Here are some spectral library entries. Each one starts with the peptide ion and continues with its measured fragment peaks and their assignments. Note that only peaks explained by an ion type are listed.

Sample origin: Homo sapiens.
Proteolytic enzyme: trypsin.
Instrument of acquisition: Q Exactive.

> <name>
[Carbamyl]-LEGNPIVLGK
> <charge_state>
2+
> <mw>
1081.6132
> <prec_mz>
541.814
m/z (Th),Abund,Annotation
129.1021,1.000,a1
147.1125,0.103,y1
157.0969,0.629,b1
172.0709,0.029,internal GN
183.1485,0.192,internal PI-CO
186.1233,0.062,y2-H2O
204.1344,0.294,y2
211.1437,0.179,internal PI
213.1587,0.038,internal IV
283.1033,0.183,internal EGN-H2O
286.1386,0.113,b2
301.1145,0.110,internal EGN
310.2112,0.346,internal PIV
313.7165,0.041,y6++
317.2176,0.416,y3
325.1873,0.032,internal NPI
343.1602,0.031,b3
382.2085,0.116,internal GNPI
416.2868,0.353,y4
423.2967,0.060,internal PIVL
626.4223,0.640,y6
797.4838,0.444,y8
926.5281,0.271,y9
Est. probability: 90%

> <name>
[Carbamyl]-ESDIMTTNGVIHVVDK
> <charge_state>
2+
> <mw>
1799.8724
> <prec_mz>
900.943
m/z (Th),Abund,Annotation
129.1014,0.200,y1-H2O
130.0845,0.077,y1-NH3
145.0601,0.192,a1
147.1123,0.213,y1
173.0553,1.000,b1
209.1388,0.041,internal HV-CO
237.1339,0.057,internal HV
262.1390,0.218,y2
357.1032,0.740,b3-H2O
361.2055,0.203,y3
375.1136,0.971,b3
451.2283,0.062,internal HVVD
460.2029,0.245,a4
460.2717,0.163,y4
488.1982,0.504,b4
597.3361,0.461,y5
710.4165,0.341,y6
980.5485,0.266,y9
1081.6003,0.376,y10
1182.6390,0.718,y11
1313.6825,0.444,y12
Est. probability: 90%

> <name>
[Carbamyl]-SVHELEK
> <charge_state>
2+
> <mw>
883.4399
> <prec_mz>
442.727
m/z (Th),Abund,Annotation
129.1016,0.544,y1-H2O
130.0854,0.450,y1-NH3
131.0441,0.057,b1
147.1125,0.521,y1
212.1027,0.060,b2-H2O
237.1345,0.058,internal VH
249.0980,0.071,internal HE-H2O
258.1443,0.227,y2-H2O
267.1091,0.393,internal HE
276.1548,0.183,y2
328.1736,1.000,y5++
362.1818,0.206,internal HEL-H2O
367.1712,0.248,b3
377.7082,0.098,y6++
380.1917,0.181,internal HEL
389.2389,0.257,y3
434.2138,0.196,precursor-NH3++
496.2122,0.546,b4
500.2703,0.197,y4-H2O
509.2359,0.255,internal HELE
518.2806,0.392,y4
609.2983,0.087,b5
637.3310,0.092,y5-H2O
655.3400,0.781,y5
Est. probability: 90%